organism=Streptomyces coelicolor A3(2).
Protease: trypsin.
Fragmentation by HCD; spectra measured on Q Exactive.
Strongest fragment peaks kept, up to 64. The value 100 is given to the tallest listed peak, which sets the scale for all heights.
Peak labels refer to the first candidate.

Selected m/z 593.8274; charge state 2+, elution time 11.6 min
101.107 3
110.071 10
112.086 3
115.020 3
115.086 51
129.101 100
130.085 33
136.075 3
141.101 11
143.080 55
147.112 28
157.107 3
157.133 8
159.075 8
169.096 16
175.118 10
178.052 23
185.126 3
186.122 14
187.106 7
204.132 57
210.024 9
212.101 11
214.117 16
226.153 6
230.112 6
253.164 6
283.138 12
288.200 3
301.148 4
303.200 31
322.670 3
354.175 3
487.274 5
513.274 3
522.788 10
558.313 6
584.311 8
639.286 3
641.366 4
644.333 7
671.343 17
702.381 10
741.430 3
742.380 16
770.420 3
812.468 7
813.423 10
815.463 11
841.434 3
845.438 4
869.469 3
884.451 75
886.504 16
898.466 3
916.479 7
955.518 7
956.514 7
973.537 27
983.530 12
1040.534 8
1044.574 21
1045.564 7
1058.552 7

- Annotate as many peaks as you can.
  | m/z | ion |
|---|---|
| 101.107 | immonium K |
| 112.086 | immonium R-NH3 |
| 115.086 | a2 |
| 129.101 | y1-H2O |
| 130.085 | y1-NH3 |
| 143.080 | b2 |
| 147.112 | y1 |
| 157.133 | int(AL-CO) |
| 159.075 | int(AS) |
| 185.126 | int(AL) |
| 186.122 | a3 |
| 187.106 | y2-NH3 |
| 204.132 | y2 |
| 212.101 | int(AAS-H2O) |
| 214.117 | b3 |
| 230.112 | int(AAS) |
| 283.138 | b4-H2O |
| 301.148 | b4 |
| 303.200 | y3 |
| 354.175 | b5-H2O |
| 487.274 | y9(2+) |
| 513.274 | int(LRQD) |
| 522.788 | y10(2+) |
| 558.313 | y11(2+) |
| 641.366 | b7 |
| 702.381 | y6 |
| 815.463 | y7 |
| 869.469 | y8-NH3 |
| 884.451 | b9 |
| 886.504 | y8 |
| 955.518 | y9-H2O |
| 956.514 | y9-NH3 |
| 973.537 | y9 |
| 983.530 | b10 |
| 1040.534 | b11 |
| 1044.574 | y10 |

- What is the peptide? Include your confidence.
  AAASALRQDVGK
ID confidence: 99%

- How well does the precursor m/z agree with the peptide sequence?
  By calculation the m/z is 593.8306, which means an error of -5.3 ppm.